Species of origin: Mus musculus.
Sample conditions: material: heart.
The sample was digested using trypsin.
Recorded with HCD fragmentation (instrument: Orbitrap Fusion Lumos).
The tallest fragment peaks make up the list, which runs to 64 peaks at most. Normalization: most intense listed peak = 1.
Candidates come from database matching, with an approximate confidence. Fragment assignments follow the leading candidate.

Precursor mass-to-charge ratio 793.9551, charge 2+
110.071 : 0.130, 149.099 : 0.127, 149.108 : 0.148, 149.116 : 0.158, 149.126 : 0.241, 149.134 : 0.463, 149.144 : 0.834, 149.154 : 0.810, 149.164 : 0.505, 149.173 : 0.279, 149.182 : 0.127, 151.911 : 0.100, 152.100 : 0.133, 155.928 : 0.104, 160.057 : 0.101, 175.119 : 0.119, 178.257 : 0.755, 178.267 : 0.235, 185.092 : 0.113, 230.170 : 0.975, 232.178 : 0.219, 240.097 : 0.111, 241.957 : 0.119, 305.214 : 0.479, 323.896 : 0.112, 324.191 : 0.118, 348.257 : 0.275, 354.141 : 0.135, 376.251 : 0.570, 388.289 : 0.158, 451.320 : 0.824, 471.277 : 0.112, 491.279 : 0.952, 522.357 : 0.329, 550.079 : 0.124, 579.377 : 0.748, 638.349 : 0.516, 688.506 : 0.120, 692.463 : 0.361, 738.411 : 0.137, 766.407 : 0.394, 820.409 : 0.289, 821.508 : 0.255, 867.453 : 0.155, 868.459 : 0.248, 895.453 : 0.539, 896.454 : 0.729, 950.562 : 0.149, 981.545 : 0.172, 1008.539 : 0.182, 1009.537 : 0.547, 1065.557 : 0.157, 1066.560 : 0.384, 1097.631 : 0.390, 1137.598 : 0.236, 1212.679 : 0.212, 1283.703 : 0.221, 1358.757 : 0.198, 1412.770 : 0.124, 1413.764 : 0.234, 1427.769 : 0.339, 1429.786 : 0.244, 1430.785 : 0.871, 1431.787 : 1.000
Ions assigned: y1+ 451.320, y2+ 522.357, y3+ 579.377, y4+ 692.463, y5+ 821.508, b1+ 376.251, b2+ 491.279, b3+ 638.349, b4+ 766.407, b5+ 895.453, b6+ 1008.539, b7+ 1065.557, a1+ 348.257, a4+ 738.411, a5+ 867.453, intact tag 305.214
Ranked matches:
* (+304.21)-ADFQELGAK(+304.21) (confidence 99%)
PTMs: a TMTpro tag on the N-terminus and a TMTpro tag on K9
Theoretical neutral mass: 1585.8961 Da
Mass error: -0.3 ppm
Intensity explained: 32%
Backbone bonds with an ion: 8 of 8
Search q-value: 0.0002
Protein match: Multimerin-2 (Mmrn2, A6H6E2)
Order not shown by the fragments: none